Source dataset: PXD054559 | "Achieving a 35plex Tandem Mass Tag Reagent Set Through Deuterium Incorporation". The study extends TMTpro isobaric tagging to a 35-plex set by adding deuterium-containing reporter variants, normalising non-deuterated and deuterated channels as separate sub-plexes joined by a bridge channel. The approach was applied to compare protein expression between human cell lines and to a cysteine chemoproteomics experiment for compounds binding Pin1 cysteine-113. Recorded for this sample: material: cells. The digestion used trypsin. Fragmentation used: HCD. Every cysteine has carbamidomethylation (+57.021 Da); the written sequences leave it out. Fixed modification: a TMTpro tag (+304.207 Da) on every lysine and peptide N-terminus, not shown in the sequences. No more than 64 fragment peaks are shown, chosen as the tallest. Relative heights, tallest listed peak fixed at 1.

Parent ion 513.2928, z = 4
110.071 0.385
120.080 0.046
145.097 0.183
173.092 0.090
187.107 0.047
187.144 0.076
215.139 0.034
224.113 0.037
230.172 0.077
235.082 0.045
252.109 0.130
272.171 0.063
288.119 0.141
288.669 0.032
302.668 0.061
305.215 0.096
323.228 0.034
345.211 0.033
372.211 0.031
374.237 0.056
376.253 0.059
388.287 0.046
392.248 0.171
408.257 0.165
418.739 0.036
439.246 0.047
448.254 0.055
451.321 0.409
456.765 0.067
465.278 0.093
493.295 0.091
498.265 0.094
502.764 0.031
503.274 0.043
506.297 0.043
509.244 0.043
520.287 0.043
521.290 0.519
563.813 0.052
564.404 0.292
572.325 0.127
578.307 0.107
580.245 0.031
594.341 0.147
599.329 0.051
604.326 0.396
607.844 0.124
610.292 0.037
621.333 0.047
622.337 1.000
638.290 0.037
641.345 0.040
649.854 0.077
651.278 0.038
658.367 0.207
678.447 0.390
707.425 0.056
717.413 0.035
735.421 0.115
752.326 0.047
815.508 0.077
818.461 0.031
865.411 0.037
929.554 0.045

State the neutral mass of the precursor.
By the relation M = (m/z − 1.00728) × 4, M is 2049.142 Da.

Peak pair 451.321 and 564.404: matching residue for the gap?
The interval measures 113.083 and matches leucine or isoleucine (L/I), residue mass 113.084.

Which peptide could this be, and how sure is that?
SETITADVNHNLK
Confidence: 99%
Lower-ranked matches: none in contention

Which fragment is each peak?
622.337 is b3; 521.290 is b2; 451.321 is y1; 604.326 is b3-H2O; 678.447 is y3; 110.071 is immonium H; 564.404 is y2; 658.367 is y9++; 145.097 is internal-TA-CO; 392.248 is b1; 408.257 is y4++; 594.341 is a3; 288.119 is internal-TAD; 252.109 is internal-NH; 572.325 is y7++; 607.844 is y8++; 735.421 is b4; 305.215 is whole tag; 465.278 is y5++; 493.295 is a2; 173.092 is internal-TA; 649.854 is y9-NH3++; 815.508 is y4; 187.144 is internal-TI-CO; 456.765 is y5-NH3++; 707.425 is a4; 563.813 is y7-NH3++; 599.329 is y8-NH3++; 439.246 is y9+++; 929.554 is y5; 503.274 is b2-H2O; 506.297 is y6-NH3++; 224.113 is internal-NH-CO; 717.413 is b4-H2O; 215.139 is internal-TI; 818.461 is b5-H2O